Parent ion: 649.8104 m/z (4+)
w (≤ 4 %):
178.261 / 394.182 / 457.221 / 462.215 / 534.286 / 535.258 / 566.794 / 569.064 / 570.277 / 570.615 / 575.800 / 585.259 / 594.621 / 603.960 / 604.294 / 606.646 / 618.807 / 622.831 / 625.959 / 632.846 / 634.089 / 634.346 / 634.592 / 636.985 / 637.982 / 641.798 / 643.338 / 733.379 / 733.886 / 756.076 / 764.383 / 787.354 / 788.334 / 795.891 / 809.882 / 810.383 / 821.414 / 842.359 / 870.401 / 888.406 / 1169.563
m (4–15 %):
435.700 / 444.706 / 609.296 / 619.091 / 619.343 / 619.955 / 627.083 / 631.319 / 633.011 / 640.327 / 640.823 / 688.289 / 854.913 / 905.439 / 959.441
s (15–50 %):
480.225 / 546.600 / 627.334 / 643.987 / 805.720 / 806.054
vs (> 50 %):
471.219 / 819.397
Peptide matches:
#1 REDTGEVTAPGASQTTRRESDGLY: 0.60
#2 something else: 0.40
Precursor neutral mass: 2595.212 Da
Assignments:
m/z 394.182: b7(2+)
m/z 435.700: b8-H2O(2+)
m/z 444.706: b8(2+)
m/z 471.219: b9-H2O(2+)
m/z 480.225: b9(2+)
m/z 546.600: y15(3+)
m/z 570.277: y16(3+)
m/z 570.615: y16(3+) 13C
m/z 603.960: y17(3+)
m/z 604.294: y17(3+) 13C
m/z 636.985: y18(3+)
m/z 688.289: b6
m/z 787.354: b7
m/z 805.720: b23(3+)
m/z 806.054: b23(3+) 13C
m/z 810.383: y15-H2O(2+)
m/z 819.397: y15(2+)
m/z 854.913: y16(2+)
m/z 870.401: b8-H2O
m/z 888.406: b8
m/z 905.439: y17(2+)
m/z 959.441: b9

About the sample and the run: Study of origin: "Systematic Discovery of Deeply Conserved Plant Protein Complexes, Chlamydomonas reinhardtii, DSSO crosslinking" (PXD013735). Sample from Chlamydomonas reinhardtii. Recorded for this sample: run type: fraction series; strain: UTEX 90; material: whole-cell native extract; treatment: DSSO crosslinking (0.5 mM, 1 hour); extract: size exclusion chromatography fraction of native extract; fraction: SEC fraction 6. The enzyme used for digestion was chymotrypsin. Instrument = Orbitrap Fusion Lumos; fragmentation = CID.